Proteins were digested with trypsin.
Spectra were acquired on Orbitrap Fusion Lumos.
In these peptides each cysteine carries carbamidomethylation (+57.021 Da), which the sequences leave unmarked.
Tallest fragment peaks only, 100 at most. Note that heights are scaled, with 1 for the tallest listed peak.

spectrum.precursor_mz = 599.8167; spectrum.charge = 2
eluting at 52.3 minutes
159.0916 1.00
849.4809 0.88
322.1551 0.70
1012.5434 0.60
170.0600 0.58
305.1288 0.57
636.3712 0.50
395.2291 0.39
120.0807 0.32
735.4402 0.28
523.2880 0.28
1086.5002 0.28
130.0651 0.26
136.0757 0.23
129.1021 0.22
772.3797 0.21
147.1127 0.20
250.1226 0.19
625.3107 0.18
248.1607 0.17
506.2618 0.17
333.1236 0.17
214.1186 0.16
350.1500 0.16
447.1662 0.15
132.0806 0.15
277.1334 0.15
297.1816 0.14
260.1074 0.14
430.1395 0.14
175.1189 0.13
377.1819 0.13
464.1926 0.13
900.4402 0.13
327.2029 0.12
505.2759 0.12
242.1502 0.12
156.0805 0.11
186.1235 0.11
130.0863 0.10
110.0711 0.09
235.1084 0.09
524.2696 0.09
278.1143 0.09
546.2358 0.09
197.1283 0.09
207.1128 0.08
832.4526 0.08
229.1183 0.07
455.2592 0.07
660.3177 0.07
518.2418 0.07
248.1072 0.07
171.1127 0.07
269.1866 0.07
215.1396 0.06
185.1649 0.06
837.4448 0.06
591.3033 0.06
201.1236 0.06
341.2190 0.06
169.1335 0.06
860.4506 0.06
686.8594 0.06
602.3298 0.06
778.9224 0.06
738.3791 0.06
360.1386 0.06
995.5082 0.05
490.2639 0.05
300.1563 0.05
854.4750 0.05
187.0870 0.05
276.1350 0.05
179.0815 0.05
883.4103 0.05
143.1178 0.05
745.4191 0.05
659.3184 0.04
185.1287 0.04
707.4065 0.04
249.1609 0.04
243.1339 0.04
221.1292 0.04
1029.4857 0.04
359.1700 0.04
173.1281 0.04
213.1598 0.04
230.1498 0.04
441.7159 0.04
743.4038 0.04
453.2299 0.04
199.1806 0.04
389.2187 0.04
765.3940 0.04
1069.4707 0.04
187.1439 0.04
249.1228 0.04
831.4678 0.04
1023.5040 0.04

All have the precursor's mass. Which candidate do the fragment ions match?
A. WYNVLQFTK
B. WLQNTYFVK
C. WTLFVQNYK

Final answer: A, WYNVLQFTK. Matched b and y ions per candidate: 10 for A, 2 for B and 2 for C.

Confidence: 99%
Interpreted peaks:
- 120.0807: F immonium
- 129.1021: y1-H2O
- 130.0863: y1-NH3
- 136.0757: Y immonium
- 147.1127: y1
- 159.0916: W immonium
- 185.1649: internal-VL-CO
- 186.1235: internal-NV-CO
- 213.1598: internal-VL
- 214.1186: internal-NV
- 221.1292: internal-FT-CO
- 230.1498: y2-H2O
- 242.1502: internal-LQ
- 248.1607: y2
- 249.1228: internal-FT
- 276.1350: internal-QF
- 278.1143: internal-YN
- 322.1551: a2
- 327.2029: internal-NVL
- 341.2190: internal-VLQ
- 350.1500: b2
- 377.1819: internal-YNV
- 389.2187: internal-LQF
- 395.2291: y3
- 447.1662: b3-NH3
- 455.2592: internal-NVLQ
- 464.1926: b3
- 490.2639: internal-YNVL
- 505.2759: y4-H2O
- 506.2618: y4-NH3
- 523.2880: y4
- 546.2358: b4-NH3
- 591.3033: p-NH3++
- 636.3712: y5
- 659.3184: b5-NH3
- 735.4402: y6
- 831.4678: y7-H2O
- 832.4526: y7-NH3
- 849.4809: y7
- 1012.5434: y8
Another precursor seems to contribute: IGEQFTAMFR (2+), giving b2 171.1127, y1 175.1189, b3 300.1563, y3 453.2299, y5 625.3107, y6 772.3797, y7 900.4402, y8 1029.4857, y9 1086.5002